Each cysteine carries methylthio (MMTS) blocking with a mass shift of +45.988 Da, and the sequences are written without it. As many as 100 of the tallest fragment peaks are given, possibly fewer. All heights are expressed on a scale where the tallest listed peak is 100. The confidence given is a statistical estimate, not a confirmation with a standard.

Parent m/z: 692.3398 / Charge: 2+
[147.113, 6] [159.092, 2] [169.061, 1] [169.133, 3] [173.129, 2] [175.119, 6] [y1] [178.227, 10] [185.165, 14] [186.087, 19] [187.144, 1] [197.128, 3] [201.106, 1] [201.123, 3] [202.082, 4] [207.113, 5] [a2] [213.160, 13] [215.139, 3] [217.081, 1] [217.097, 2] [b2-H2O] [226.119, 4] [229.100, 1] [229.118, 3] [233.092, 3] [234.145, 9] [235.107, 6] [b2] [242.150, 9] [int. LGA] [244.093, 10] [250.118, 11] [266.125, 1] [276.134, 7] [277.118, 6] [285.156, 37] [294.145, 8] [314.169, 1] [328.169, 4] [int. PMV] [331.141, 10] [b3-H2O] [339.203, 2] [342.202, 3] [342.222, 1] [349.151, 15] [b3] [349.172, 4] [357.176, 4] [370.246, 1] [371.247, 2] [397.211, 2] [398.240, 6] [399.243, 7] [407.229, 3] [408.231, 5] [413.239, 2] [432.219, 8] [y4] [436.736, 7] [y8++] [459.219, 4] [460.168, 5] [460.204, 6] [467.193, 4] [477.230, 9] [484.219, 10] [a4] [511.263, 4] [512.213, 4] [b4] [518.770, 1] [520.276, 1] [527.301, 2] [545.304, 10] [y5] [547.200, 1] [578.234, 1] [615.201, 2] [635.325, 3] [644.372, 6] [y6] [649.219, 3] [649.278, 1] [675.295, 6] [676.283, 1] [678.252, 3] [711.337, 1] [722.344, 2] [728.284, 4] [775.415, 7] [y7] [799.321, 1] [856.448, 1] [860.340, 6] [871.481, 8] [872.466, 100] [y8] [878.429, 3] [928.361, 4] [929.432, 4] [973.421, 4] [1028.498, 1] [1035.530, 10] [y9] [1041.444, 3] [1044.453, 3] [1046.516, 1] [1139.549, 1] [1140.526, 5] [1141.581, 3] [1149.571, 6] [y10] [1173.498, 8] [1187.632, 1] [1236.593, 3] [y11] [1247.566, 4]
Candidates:
1. FSNYPMVLGAQ(deam)R, 95%
Chemical formula: C62H94N16O18S | Monoisotopic mass: 1382.6653 Da | Bonds covered: 9 of 11 | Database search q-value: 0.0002 | Protein: E3 ubiquitin-protein ligase TRIM21 (Trim21, Q62191) | Residues: 329-340 | Organism: Mus musculus | Observed mass: 1382.665 Da

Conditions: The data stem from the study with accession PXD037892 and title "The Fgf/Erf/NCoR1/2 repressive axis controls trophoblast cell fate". Sampled organism(s): Mus musculus. Experimental condition: strain: TSGFP trophoblast stem cell line; material: trophoblast stem cells; genotype: Tbl1x-3xFlag overexpression; treatment: PD0325901; dose: 3 µM; extract: anti-FLAG co-immunoprecipitation of nuclear extract, on-bead digest; method: Orbitrap Fusion Lumos. Enzyme: trypsin. The fragmentation method was HCD.